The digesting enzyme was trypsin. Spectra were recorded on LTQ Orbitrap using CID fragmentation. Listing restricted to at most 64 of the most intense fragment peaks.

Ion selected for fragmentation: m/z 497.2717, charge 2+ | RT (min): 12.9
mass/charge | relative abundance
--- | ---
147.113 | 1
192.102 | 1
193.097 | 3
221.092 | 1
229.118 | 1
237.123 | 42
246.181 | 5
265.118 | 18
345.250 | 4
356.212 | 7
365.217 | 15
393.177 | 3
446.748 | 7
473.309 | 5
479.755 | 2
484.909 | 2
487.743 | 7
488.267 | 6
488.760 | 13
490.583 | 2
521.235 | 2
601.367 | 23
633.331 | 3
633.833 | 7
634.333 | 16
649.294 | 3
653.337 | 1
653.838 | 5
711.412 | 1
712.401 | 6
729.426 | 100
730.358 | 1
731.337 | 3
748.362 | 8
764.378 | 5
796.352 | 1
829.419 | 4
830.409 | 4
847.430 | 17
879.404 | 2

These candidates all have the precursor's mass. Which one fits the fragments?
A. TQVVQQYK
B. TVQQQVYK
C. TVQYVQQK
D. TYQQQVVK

Answer: D

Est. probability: 99%
Ions assigned:
147.113	y1
237.123	a2
246.181	y2
265.118	b2
345.250	y3
365.217	y6++
393.177	b3
446.748	y7++
473.309	y4
488.267	prec-H2O++
488.760	prec-NH3++
521.235	b4
601.367	y5
649.294	b5
712.401	y6-NH3
729.426	y6
730.358	b6-H2O
731.337	b6-NH3
748.362	b6
829.419	b7-H2O
830.409	b7-NH3
847.430	b7